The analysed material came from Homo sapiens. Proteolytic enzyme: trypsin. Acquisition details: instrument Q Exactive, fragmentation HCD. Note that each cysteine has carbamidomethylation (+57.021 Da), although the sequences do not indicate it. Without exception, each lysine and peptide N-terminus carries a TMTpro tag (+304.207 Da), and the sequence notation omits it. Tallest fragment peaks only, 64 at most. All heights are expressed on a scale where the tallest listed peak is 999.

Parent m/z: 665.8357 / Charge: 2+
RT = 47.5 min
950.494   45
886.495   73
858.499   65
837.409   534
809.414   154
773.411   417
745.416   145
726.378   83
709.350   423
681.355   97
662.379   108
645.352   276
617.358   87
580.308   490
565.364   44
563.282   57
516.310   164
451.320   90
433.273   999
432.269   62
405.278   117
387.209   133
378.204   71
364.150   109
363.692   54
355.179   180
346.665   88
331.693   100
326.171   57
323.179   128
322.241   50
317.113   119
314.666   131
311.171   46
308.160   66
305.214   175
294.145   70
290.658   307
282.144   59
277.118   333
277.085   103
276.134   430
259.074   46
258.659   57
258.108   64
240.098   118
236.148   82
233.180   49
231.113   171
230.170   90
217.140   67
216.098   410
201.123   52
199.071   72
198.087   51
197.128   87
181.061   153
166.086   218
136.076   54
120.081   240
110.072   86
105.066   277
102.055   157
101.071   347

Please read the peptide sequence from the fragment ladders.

The 2+ precursor at m/z 665.8357 corresponds to a neutral mass of 1329.657 Da.

b ions: N-terminus first, starting mass one proton (1.007):
b1 433.273: +432.266 = Q with the terminal +304.21
b2 580.308: +147.035 = M(+15.99)
b3 709.350: +129.042 = E
b4 837.409: +128.059 = Q
b5 950.494: +113.085 = L/I
Last b ion to MH+ minus water: 362.16 = an unassigned stretch

Putting the steps together: QM[Oxidation]EQL<gap 362.16>. This is not a full sequence. L stands for leucine or isoleucine, which have the same mass.

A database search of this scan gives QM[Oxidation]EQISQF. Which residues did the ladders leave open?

362.16 Da is SQF, whose residues add up to 362.159.
Calculated mass 1329.656 Da; observed 1329.657 Da.

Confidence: 99%
Annotated peaks:
y1 166.09
y2 294.15
b1 433.27
b2 580.31
b3 709.35
b4 837.41
b5 950.49
y2-H2O 276.13
y2-NH3 277.12
y3-NH3 364.15
b2-CH4SO 516.31
b2-NH3 563.28
b3-CH4SO 645.35
b4-CH4SO 773.41
b5-CH4SO 886.50
a1 405.28
a3 681.36
a4 809.41
imm. Q 101.07
imm. E 102.06
imm. F 120.08
intact tag 305.21